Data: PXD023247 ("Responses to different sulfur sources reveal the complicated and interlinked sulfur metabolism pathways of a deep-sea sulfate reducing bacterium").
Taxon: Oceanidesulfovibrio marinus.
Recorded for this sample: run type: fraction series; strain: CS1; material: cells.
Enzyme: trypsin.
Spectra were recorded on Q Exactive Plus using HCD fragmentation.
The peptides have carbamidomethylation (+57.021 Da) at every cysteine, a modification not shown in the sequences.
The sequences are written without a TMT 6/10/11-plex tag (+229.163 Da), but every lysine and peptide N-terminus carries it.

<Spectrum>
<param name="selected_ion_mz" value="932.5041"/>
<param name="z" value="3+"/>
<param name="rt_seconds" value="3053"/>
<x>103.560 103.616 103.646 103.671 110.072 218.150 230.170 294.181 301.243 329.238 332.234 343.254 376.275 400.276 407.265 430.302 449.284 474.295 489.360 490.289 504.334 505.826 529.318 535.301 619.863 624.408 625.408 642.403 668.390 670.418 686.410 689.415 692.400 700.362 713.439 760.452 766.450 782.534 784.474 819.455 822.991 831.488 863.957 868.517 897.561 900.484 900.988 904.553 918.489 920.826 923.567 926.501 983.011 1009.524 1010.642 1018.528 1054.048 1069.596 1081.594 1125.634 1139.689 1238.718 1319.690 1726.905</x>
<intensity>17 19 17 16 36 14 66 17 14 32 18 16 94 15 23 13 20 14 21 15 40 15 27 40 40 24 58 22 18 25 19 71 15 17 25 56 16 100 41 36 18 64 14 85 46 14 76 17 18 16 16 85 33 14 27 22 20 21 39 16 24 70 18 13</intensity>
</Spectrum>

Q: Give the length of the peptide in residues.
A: 23 amino acid residues.

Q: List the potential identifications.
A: VAELAALLEQESNEHTAAGQGAK
Estimated confidence: 0.99

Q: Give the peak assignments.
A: 110.072 H immonium, 230.170 tag ion, 301.243 a1, 329.238 b1, 376.275 y1, 400.276 b2, 504.334 y3, 529.318 b3, 535.301 y9++, 642.403 b4, 689.415 y5, 700.362 y12++, 713.439 b5, 760.452 y6, 784.474 b6, 831.488 y7, 897.561 b7, 926.501 precursor-H2O+++, 983.011 b16++, 1009.524 b17-H2O++, 1010.642 b8, 1018.528 b17++, 1054.048 b18++, 1069.596 y9, 1139.689 b9, 1726.905 b14

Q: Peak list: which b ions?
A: b1, b2, b3, b4, b5, b6, b7, b8, b9, b14, b16, b17 and b18.

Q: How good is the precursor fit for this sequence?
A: From the calculated m/z, 932.5028, an error of +1.4 ppm follows.

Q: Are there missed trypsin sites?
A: None present.